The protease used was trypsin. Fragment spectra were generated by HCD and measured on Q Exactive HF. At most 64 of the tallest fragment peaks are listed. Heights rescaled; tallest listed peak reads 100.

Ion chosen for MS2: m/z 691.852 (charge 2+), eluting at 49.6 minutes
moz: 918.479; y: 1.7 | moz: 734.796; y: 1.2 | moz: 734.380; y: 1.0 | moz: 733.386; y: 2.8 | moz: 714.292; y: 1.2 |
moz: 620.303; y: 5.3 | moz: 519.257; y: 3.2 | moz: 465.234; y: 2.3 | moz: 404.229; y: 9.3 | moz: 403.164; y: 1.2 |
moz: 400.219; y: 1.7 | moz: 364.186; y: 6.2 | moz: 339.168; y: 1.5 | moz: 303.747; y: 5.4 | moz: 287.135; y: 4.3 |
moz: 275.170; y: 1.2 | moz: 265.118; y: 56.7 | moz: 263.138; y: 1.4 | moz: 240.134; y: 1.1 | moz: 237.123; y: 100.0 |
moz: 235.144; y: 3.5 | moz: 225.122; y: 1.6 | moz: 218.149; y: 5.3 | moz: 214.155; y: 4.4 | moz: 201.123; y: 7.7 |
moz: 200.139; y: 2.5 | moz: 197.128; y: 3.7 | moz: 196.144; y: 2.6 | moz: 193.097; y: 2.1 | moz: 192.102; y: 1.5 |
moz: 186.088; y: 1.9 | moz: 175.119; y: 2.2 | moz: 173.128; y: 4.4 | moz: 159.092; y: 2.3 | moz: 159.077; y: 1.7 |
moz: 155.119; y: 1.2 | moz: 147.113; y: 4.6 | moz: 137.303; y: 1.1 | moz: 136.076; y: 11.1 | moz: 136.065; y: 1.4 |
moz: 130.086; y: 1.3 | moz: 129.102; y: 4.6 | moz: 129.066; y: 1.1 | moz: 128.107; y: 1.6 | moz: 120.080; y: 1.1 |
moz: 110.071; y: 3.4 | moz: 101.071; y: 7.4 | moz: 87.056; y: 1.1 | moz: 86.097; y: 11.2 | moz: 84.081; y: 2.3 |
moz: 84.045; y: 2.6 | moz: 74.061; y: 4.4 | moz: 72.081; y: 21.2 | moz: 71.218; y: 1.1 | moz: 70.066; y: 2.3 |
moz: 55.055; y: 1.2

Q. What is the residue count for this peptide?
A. Peptide length = 12 residues.

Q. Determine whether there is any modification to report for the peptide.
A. Modifications to report: none.

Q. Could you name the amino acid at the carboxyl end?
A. Lysine (K)

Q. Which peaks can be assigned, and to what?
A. 72.08 V immonium, 74.06 a1, 84.05 Q-NH3 immonium, 84.08 K-NH3 immonium, 86.10 L/I immonium, 101.07 Q immonium, 129.10 y1-H2O, 130.09 y1-NH3, 136.08 Y immonium, 147.11 y1, 159.08 int. TG, 159.09 W immonium, 186.09 int. GQ, 200.14 y2-H2O, 201.12 y2-NH3, 218.15 y2, 235.14 int. YV-CO, 237.12 a2, 263.14 int. YV, 265.12 b2, 287.14 int. TGQ, 364.19 b3, 400.22 int. TGQL, 403.16 int. TDW, 404.23 y3, 465.23 b4, 519.26 y4, 620.30 y5, 733.39 y6

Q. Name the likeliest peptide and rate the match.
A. TYVTGQLTDWAK (confidence 99%)

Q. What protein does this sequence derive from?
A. Cyclic-di-AMP phosphodiesterase (FTRO_0080370, A0A3F3H2Z5), residues 213 to 224.